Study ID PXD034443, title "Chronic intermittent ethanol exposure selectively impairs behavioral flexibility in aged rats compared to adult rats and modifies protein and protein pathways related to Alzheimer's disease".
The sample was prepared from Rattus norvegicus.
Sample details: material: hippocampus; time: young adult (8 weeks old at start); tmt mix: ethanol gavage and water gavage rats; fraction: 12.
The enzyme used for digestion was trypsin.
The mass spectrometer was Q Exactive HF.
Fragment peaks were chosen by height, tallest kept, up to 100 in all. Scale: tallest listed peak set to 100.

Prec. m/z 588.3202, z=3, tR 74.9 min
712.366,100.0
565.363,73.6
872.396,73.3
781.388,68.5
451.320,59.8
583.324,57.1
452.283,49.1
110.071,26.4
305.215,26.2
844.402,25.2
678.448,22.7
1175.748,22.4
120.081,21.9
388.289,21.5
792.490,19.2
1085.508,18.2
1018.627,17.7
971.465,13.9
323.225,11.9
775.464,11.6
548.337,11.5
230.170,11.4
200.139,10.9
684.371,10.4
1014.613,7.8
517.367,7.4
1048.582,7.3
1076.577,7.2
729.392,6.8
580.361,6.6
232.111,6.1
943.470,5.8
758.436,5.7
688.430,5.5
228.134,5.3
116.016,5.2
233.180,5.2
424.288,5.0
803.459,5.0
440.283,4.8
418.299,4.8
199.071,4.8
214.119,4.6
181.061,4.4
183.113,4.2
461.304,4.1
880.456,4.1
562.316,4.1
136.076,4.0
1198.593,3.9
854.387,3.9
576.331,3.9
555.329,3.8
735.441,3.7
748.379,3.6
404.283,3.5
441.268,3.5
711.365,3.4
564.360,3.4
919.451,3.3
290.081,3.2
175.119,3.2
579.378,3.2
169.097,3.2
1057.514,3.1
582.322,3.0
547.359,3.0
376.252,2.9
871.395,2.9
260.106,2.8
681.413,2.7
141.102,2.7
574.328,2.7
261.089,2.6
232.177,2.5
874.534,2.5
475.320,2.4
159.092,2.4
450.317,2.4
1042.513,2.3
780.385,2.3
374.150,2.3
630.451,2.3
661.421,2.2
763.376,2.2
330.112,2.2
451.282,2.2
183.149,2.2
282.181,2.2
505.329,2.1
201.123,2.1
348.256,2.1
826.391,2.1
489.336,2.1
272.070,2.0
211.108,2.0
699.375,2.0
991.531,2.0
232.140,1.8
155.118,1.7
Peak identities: imm(F) 120.081, internal-NL-CO 200.139, internal-VN 214.119, internal-NL 228.134, internal-C(+57.02)V-CO 232.111, internal-C(+57.02)V 260.106, internal-ME 261.089, internal-EC(+57.02)-H2O 272.070, internal-EC(+57.02) 290.081, whole tag 305.215, internal-C(+57.02)VN 374.150, a1 424.288, y1 451.320, b1 452.283, y2-NH3 548.337, a2 555.329, y2 565.363, p-H2O+++ 582.322, b2 583.324, y3-NH3 661.421, y3 678.448, a3 684.371, b3 712.366, y4-NH3 775.464, y4 792.490, a4 844.402, b4-H2O 854.387, b4 872.396, y5-NH3 874.534, a5 943.470, b5 971.465, a6 1057.514, b6 1085.508, b7 1198.593
Rank 1: (+304.21)-FMEC(+57.02)VNLNK(+304.21) (prob. 0.99)
Calculated mass: 1761.9403 Da | Precursor error: -0.9 ppm | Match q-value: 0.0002 | Protein match: P-type phospholipid transporter (Abca1, A0A8I5ZLK5) | Protein positions: 501-509 | Species: Rattus norvegicus | Observed mass: 1761.939 Da | Stretches of unproven order: none